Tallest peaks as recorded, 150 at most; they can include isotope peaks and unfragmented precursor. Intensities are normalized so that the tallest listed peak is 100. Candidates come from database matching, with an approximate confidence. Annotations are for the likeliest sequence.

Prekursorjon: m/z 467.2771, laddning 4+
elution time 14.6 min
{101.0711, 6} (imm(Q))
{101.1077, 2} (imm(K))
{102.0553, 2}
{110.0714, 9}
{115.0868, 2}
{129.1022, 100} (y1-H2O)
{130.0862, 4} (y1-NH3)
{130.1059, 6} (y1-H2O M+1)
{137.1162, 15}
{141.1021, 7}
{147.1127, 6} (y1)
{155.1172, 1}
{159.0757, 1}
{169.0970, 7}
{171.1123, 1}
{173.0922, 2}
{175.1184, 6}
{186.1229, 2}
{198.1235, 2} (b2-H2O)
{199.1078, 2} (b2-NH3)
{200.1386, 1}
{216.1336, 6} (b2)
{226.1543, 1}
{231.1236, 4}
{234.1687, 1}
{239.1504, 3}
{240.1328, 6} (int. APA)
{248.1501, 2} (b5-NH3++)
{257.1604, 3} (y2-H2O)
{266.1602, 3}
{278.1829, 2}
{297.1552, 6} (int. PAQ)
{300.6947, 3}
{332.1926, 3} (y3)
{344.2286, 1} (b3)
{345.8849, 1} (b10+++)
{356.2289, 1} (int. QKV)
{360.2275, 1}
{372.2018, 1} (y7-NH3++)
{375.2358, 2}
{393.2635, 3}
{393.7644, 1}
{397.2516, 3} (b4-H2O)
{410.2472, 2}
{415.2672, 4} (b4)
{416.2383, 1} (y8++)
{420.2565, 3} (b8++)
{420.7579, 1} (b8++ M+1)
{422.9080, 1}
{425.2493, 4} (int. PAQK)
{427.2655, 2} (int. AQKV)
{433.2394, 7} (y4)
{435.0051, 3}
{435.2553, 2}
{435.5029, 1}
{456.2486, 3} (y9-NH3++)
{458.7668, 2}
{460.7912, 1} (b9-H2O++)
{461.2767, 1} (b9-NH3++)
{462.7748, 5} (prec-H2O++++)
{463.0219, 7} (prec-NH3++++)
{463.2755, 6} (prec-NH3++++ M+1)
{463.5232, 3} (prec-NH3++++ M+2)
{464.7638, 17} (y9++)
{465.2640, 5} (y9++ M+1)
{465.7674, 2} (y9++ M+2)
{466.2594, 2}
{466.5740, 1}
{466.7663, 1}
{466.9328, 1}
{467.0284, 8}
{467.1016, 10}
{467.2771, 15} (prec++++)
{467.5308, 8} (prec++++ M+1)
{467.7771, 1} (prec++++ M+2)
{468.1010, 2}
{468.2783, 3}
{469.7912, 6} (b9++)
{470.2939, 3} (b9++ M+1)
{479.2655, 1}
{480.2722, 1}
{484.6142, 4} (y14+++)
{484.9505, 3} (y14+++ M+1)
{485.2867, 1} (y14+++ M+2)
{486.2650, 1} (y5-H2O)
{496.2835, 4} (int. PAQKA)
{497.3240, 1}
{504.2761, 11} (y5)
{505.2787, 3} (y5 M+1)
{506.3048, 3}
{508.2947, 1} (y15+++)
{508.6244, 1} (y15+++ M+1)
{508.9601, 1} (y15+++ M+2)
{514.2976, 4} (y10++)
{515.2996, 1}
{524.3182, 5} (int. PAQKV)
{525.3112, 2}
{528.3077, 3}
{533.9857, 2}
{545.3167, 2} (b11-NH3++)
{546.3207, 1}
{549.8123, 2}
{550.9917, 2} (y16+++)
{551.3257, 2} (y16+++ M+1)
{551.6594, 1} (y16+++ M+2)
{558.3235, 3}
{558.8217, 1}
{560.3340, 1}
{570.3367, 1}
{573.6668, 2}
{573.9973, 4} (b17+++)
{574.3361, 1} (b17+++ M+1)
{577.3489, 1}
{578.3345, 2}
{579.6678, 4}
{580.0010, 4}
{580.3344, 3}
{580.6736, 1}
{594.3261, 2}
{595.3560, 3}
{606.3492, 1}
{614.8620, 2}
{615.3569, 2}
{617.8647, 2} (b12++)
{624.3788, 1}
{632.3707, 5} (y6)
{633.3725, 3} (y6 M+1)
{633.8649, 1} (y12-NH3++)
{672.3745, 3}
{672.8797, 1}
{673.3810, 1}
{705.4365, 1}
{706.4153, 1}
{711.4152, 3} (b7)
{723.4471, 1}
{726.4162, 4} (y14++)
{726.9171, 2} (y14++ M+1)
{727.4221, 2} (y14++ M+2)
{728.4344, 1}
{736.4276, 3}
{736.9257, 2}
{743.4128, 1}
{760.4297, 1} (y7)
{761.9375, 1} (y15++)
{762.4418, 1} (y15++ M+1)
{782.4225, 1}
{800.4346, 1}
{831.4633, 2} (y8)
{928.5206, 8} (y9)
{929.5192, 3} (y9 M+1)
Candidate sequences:
1) SKKAPAQKVPAQKATGQK - confident, 99%
Elemental formula: C81H144N26O24
Monoisotopic mass: 1865.0847 Da
Precursor error: -2.9 ppm
Share of listed intensity explained: 65%
Backbone bonds with an ion: 13 of 17
Taxon: Homo sapiens
Neutral mass: 1865.079 Da

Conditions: Origin (species): Homo sapiens. MS2 fragmentation method: HCD.